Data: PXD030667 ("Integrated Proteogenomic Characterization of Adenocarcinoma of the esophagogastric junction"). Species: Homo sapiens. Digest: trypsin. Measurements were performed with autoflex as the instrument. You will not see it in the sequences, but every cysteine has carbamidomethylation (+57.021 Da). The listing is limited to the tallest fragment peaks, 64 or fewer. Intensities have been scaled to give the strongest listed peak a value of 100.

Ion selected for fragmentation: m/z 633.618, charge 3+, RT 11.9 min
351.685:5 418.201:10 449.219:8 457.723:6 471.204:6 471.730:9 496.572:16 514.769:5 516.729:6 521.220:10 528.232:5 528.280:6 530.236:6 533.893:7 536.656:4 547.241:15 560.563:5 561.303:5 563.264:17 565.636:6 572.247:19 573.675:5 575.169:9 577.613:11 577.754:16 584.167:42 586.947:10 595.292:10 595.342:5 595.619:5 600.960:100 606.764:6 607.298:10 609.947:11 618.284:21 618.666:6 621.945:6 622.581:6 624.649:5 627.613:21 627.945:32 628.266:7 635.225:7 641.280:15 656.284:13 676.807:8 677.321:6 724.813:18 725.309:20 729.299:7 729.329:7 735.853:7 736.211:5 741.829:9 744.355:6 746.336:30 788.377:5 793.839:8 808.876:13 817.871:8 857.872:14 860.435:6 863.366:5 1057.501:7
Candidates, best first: {"ALEHHRS[+79.9663]EIQAEQDR": "99%"}
Modified residues: phosphorylation on S7
Calculated monoisotopic mass: 1897.8432 Da
Matched intensity: 53%
Bonds covered: 7 of 14
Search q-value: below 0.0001
Organism: Homo sapiens
Measured neutral mass: 1897.832 Da
Peak identities: 600.960 -> parent-H3PO4 3+; 627.945 -> parent-NH3 3+; 746.336 -> y6; 618.284 -> y5; 627.613 -> parent-H2O 3+; 725.309 -> y11 2+ 13C; 572.247 -> y13 3+; 724.813 -> y11 2+; 547.241 -> y4; 641.280 -> b10 2+; 857.872 -> y13 2+; 808.876 -> y13-H3PO4 2+; 656.284 -> y10 2+; 607.298 -> y10-H3PO4 2+; 418.201 -> y3; 471.730 -> b8-H3PO4 2+; 676.807 -> b11 2+; 729.329 -> y6-NH3; 1057.501 -> y9-H3PO4; 528.280 -> b9-H3PO4 2+; 744.355 -> y12-H3PO4 2+